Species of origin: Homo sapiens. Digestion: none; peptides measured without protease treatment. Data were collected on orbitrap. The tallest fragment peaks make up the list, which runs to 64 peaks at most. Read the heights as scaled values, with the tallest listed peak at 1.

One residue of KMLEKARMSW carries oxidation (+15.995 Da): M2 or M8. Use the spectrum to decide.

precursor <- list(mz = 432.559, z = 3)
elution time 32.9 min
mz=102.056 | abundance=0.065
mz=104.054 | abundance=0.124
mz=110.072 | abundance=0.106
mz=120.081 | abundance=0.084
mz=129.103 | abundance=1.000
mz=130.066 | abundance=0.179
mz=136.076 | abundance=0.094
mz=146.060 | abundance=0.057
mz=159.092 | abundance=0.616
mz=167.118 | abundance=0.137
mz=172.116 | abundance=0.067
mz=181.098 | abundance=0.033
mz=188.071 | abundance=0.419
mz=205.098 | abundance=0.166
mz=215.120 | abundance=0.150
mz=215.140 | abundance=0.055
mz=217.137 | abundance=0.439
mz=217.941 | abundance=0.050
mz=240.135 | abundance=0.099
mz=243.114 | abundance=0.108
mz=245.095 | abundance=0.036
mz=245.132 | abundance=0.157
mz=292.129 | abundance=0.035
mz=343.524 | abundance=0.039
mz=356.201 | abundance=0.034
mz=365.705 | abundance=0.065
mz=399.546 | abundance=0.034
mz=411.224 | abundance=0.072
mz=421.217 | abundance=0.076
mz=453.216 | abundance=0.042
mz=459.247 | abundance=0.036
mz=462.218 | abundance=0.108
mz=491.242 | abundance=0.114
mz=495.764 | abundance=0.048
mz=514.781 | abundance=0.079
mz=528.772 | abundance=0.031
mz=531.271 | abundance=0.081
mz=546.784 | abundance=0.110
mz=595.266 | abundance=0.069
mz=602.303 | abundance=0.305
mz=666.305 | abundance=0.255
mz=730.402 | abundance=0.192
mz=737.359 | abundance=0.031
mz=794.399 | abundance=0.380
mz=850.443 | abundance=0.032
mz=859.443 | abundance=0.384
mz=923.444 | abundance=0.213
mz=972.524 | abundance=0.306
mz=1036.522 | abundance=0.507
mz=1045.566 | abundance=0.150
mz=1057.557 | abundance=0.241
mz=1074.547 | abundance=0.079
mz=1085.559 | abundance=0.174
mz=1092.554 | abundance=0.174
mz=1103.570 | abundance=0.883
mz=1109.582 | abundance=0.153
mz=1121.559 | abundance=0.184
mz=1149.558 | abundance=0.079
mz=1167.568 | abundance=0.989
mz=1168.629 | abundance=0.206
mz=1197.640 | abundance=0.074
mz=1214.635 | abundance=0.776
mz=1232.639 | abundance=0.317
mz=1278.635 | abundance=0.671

M8 bears the modification, and the peptide is KMLEKARM(ox)SW. The ions y5 at 666.305, y6 at 794.399 and y8 at 1036.522 fit M8 and not M2.

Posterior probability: 0.99
Matched peaks: {"imm(E)": 102.056, "imm(M)": 104.054, "imm(W)": 159.092, "y1": 205.098, "b2-NH3": 243.114, "y2": 292.129, "b3-NH3": 356.201, "parent-CH4SO^3": 411.224, "y7-H2O^2": 453.216, "y7^2": 462.218, "y4-CH4SO": 531.271, "y4": 595.266, "y5-CH4SO": 602.303, "y5": 666.305, "y6-CH4SO": 730.402, "y6": 794.399, "y7-CH4SO": 859.443, "y7": 923.444, "y8-CH4SO": 972.524, "y8": 1036.522, "b9-NH3": 1074.547, "y9-CH4SO": 1103.570, "y9-H2O": 1149.558, "y9": 1167.568}